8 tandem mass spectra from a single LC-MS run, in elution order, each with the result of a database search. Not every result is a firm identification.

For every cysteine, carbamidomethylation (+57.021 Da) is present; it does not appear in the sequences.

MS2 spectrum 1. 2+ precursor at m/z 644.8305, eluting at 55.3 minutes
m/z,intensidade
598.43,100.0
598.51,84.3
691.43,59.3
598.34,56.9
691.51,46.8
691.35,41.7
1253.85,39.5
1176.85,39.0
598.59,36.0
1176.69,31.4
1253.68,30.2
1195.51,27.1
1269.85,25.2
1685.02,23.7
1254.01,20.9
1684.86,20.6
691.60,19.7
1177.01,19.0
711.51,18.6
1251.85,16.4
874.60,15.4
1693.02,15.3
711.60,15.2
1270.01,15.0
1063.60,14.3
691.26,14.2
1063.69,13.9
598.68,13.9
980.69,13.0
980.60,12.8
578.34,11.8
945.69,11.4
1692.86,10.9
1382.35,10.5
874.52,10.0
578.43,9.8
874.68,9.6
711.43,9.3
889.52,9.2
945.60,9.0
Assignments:
m/z 598.43: y_5
m/z 711.51: y_6 +I
m/z 874.60: y_7 +Y
m/z 578.34: b_5
m/z 691.43: b_6 +I
m/z 889.52: b_8 +PT
Peptide: AVDEYIPTPQR
Conf.: 0.75
Neutral mass: 1287.646 Da

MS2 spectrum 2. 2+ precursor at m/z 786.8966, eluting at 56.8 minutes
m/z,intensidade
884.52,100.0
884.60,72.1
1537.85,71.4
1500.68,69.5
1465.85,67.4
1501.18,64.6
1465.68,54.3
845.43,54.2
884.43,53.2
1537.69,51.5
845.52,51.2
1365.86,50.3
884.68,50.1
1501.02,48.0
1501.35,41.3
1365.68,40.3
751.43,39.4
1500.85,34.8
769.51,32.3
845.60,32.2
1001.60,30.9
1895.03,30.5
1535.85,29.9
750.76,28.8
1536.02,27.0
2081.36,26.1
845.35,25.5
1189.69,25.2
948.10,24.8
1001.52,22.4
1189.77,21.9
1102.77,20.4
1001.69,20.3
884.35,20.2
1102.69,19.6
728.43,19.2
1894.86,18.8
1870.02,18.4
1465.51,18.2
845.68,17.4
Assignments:
m/z 845.43: y_7
m/z 1001.60: y_9 +GV
m/z 1102.77: y_10 +T
m/z 1189.69: y_11 +S
m/z 751.43: y_15 2+
m/z 728.43: b_9
Peptide: APSGASTGVN(+0.98)EALELR
Conf.: 0.75
Neutral mass: 1571.779 Da

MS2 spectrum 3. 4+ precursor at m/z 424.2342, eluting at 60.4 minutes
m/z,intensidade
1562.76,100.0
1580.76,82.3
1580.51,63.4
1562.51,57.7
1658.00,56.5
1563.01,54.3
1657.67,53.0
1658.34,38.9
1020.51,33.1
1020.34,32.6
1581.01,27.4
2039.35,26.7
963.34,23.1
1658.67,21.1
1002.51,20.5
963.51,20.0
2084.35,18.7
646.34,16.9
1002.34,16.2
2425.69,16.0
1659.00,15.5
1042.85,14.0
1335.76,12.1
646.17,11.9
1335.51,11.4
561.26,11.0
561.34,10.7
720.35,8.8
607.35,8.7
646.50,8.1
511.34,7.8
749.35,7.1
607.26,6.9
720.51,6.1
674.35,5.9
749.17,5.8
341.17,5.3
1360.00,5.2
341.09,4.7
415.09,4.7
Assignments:
m/z 341.17: y_3 +HGK
m/z 749.35: y_7
m/z 963.34: y_9 +TI
m/z 1020.51: y_10 +G
m/z 1580.76: y_15
m/z 561.26: b_5
m/z 1002.51: b_10
m/z 1335.76: b_13-H2O
m/z 646.34: a_6
Peptide: LPHVNIGTIGHVDHGK
Conf.: 0.75
Neutral mass: 1692.908 Da

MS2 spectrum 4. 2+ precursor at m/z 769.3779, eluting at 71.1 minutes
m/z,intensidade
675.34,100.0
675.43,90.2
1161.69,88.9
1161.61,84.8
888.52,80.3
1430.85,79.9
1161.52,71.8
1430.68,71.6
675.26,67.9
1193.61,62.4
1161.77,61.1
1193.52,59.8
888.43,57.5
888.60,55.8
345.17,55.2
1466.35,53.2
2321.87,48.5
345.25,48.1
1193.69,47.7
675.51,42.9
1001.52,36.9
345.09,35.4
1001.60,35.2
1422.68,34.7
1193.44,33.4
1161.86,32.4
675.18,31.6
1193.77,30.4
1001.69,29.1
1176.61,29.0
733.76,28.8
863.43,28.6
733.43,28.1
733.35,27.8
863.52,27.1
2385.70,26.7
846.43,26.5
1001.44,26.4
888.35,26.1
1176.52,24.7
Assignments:
m/z 345.17: y_3 +PTK
m/z 675.34: y_6 +GCI
m/z 888.52: y_8 +NV
m/z 1001.52: y_9 +L
m/z 1161.69: y_10 +C
m/z 863.43: b_8
m/z 1193.61: b_11 +GCI
m/z 846.43: b_8-NH3
m/z 1176.61: b_11-NH3
Peptide: YGGVCLNVGCIPTK
Conf.: 0.90
Mass error: -1.1 ppm
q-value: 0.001
Neutral mass: 1536.741 Da

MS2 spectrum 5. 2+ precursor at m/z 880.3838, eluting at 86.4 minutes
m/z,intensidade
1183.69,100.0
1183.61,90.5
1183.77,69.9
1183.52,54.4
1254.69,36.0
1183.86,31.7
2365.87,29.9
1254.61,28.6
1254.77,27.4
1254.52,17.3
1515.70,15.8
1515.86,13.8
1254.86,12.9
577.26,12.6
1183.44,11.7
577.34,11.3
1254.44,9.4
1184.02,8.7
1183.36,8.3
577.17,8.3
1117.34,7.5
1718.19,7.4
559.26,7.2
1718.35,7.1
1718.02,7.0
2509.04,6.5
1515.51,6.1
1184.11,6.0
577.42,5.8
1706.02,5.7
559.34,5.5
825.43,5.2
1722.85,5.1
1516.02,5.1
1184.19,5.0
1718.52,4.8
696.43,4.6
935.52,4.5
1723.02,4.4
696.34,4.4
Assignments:
m/z 696.43: y_5
m/z 825.43: y_6 +E
m/z 1183.69: y_9 +PNF
m/z 1254.69: y_10 +A
m/z 1515.70: y_13 +GGF
m/z 577.26: b_6
m/z 935.52: b_9 +PNF
m/z 559.26: b_6-H2O
Peptide: DEGGFAPNFEWAYEK
Conf.: 0.90
Mass error: +0.3 ppm
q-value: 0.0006
Neutral mass: 1758.753 Da

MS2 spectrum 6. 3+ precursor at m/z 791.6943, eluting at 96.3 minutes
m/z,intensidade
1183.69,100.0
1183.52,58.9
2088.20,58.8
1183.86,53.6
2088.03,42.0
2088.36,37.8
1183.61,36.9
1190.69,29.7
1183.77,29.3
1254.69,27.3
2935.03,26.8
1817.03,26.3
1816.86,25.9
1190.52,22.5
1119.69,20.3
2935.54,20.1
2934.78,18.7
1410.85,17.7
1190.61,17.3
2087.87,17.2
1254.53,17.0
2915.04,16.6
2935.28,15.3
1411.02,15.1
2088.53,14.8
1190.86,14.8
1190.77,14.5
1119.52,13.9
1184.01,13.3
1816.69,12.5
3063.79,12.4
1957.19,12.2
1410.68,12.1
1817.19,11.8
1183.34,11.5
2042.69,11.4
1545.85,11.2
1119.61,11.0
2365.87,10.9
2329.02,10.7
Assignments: -
Peptide: no reliable match
Neutral mass: 2372.061 Da

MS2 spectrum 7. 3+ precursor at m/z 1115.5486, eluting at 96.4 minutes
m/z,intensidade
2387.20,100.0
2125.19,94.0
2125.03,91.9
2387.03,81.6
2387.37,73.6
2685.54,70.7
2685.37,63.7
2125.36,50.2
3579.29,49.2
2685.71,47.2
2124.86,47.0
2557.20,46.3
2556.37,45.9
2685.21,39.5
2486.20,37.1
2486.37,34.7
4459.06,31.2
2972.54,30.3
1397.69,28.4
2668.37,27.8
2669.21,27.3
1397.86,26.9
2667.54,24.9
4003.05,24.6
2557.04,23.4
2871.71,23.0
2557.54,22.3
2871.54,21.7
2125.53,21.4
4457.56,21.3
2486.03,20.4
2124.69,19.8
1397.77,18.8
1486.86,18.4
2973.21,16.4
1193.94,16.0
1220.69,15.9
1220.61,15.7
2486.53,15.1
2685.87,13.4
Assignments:
m/z 1397.69: y_13
m/z 2125.19: y_20
m/z 2387.20: y_22 +YV
m/z 1193.94: y_22 2+
m/z 2557.04: y_24 +AV
m/z 2685.54: y_25 +Q
m/z 2972.54: y_28 +TSV
m/z 1486.86: y_28 2+
m/z 1220.69: b_12
m/z 2486.03: y_23 or b_25
m/z 2871.54: y_27 or b_28
Peptide: N(+0.98)GSITSVQAVYVPADDLTDPAPATTFTHLDAR
Conf.: 0.30
Runners-up: NGSITSVQ(+0.98)AVYVPADDLTDPAPATTFTHLDAR (0.15)
Neutral mass: 3343.624 Da

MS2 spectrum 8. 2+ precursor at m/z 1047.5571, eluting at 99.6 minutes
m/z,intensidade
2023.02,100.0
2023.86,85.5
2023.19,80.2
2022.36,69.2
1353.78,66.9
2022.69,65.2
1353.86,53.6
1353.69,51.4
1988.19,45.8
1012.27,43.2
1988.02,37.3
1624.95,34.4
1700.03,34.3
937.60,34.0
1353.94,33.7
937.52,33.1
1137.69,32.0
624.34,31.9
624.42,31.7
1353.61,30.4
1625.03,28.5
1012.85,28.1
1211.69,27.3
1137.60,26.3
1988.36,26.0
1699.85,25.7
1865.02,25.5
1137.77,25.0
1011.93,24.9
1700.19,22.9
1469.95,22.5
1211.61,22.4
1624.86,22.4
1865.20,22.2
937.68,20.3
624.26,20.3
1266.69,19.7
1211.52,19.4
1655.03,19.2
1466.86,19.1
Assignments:
m/z 624.34: y_5
m/z 937.60: y_8 +EAI
m/z 1137.69: y_10 +TV
m/z 1266.69: y_11 +E
m/z 1353.78: y_12 +S
m/z 1466.86: y_13 +L
m/z 1624.95: y_15 +GT
m/z 1469.95: b_14
m/z 1700.03: b_16-H2O
Peptide: LNQIGTLSETVEAITM(+15.99)TQK selected as M+1
Conf.: 0.80
Neutral mass: 2093.100 Da (M+1 peak)

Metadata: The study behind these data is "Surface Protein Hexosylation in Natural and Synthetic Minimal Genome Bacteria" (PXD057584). Organisms in this study: Mycoplasmoides genitalium G37 and Mycoplasma mycoides subsp. capri str. GM12. The peptides come from proteins digested with trypsin. Data acquired on LTQ Orbitrap Velos Pro. Fragment m/z values are accurate only to about 0.5.